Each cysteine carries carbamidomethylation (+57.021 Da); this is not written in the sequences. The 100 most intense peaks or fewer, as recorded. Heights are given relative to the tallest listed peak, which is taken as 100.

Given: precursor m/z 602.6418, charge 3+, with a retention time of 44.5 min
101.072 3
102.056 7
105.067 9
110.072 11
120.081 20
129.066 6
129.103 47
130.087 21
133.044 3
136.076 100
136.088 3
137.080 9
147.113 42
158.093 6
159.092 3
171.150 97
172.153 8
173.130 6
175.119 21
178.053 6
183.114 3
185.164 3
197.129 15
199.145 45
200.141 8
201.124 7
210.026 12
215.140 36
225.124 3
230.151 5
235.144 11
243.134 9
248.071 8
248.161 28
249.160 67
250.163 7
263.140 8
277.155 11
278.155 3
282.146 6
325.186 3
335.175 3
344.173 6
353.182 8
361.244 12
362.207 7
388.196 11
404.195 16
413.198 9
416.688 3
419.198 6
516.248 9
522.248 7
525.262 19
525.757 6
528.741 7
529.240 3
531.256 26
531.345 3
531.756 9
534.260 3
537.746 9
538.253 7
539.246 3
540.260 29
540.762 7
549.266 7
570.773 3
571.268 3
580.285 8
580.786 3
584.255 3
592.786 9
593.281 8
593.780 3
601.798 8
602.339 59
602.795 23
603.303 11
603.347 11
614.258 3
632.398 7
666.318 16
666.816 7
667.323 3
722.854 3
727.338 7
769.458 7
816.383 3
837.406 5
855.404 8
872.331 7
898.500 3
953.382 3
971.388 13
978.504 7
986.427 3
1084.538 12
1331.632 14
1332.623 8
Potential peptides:
#1 VVYISCGEEHTAVLTK	99%
Monoisotopic mass: 1804.9029 Da
Mass error: +0.4 ppm
Matched intensity: 40%
Cleavages seen: 10 of 15
Protein match: Probable E3 ubiquitin-protein ligase HERC3 (HERC3, Q15034)
Position in protein: 244-259
Ions assigned: 102.056 is immonium E, 110.072 is immonium H, 129.103 is y1-H2O, 130.087 is y1-NH3, 133.044 is immonium C(cam), 136.076 is immonium Y, 137.080 is immonium Y M+1, 147.113 is y1, 171.150 is a2, 172.153 is a2 M+1, 199.145 is b2, 230.151 is y2-H2O, 248.161 is y2, 361.244 is y3, 362.207 is b3, 531.345 is y5, 632.398 is y6, 666.318 is y12²⁺, 666.816 is y12²⁺ M+1, 667.323 is y12²⁺ M+2, 722.854 is y13²⁺, 769.458 is y7, 898.500 is y8, 1331.632 is y12

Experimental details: The sample comes from Homo sapiens. The sample: material: colon tissue; method: LC-MS/MS, Q Exactive HF. The digestion used trypsin. Fragment ions were generated by HCD.